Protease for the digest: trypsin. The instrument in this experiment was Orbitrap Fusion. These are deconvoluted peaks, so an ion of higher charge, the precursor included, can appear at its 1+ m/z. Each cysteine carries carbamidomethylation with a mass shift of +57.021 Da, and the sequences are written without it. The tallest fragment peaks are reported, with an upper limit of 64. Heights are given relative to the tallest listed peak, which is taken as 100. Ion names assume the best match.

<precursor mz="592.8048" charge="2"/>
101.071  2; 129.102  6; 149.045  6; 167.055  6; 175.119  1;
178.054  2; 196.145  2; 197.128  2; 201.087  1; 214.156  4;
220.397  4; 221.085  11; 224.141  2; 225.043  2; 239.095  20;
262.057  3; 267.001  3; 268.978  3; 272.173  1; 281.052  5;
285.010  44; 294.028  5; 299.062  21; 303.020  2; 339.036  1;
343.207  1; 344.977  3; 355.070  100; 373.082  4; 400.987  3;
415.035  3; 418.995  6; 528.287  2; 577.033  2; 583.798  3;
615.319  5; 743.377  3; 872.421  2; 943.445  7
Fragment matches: {"101.071": "a1+", "175.119": "y1+", "214.156": "a2+", "224.141": "b2-H2O+", "272.173": "y2+", "343.207": "y3+", "528.287": "y5+", "583.798": "parent-H2O++", "615.319": "y6+", "743.377": "y7+", "872.421": "y8+", "943.445": "y9+"}
Putative peptide: QLAEQSGQAPR
ID confidence: 0.90
PTMs: none
Chemical formula: C48H81N17O18
Precursor mass error: +0.4 ppm
Share of listed intensity explained: 11%
Cleavages seen: 8 of 10
Order taken from the database: Q1-L2, G7-Q8